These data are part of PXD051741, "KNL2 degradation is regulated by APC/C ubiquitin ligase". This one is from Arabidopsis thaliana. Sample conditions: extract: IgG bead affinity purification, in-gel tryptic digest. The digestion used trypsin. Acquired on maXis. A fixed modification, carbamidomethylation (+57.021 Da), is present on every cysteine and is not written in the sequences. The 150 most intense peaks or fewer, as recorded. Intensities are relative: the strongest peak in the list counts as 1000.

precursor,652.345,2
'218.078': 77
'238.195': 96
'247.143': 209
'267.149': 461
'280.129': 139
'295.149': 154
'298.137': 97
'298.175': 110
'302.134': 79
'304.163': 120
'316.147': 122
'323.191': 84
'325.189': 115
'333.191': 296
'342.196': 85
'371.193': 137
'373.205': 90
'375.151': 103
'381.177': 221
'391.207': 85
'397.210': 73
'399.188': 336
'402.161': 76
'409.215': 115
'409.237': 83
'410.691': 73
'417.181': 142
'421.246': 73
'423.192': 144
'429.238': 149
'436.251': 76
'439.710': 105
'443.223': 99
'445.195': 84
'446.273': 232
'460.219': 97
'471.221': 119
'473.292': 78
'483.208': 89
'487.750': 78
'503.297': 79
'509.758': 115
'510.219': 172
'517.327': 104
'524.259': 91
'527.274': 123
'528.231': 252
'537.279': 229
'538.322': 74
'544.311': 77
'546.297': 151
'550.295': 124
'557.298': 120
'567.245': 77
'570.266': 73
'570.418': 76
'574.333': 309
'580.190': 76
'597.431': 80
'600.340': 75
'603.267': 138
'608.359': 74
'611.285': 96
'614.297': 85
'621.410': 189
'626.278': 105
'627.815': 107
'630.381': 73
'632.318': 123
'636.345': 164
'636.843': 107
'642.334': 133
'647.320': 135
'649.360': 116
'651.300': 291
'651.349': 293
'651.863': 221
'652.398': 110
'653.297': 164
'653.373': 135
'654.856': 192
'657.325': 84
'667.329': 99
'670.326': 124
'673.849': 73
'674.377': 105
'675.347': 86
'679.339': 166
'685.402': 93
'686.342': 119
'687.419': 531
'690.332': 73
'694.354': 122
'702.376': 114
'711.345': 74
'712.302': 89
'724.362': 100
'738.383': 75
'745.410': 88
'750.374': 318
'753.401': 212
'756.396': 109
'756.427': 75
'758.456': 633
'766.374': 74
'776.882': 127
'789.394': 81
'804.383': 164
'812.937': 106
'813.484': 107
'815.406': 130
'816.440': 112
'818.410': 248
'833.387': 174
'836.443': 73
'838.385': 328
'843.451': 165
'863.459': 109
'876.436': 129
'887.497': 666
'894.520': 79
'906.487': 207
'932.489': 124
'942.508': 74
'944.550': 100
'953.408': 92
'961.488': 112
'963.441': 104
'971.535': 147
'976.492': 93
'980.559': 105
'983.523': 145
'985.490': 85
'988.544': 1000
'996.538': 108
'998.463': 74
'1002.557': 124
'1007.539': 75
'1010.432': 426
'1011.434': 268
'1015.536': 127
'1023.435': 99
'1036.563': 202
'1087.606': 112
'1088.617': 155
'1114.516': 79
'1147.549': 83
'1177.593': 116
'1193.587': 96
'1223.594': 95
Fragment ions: y2 = 333.191; y3 = 446.273; y4 = 574.333; y5 = 687.419; y6 = 758.456; y7 = 887.497; y8 = 988.544; y9 = 1087.606; y9^2 = 544.311; b3 = 316.147; y4-NH3 = 557.298; y8-NH3 = 971.535; b3-H2O = 298.137; b4-H2O = 399.188; b5-H2O = 528.231; int TEA = 302.134
Putative IDs:
#1 ESVTEALQLWK - high, 99%
Elemental formula: C59H94N14O19
Explained intensity: 23%
Precursor neutral mass: 1302.675 Da
Order not fixed by the main ion series: E1-S2, W10-K11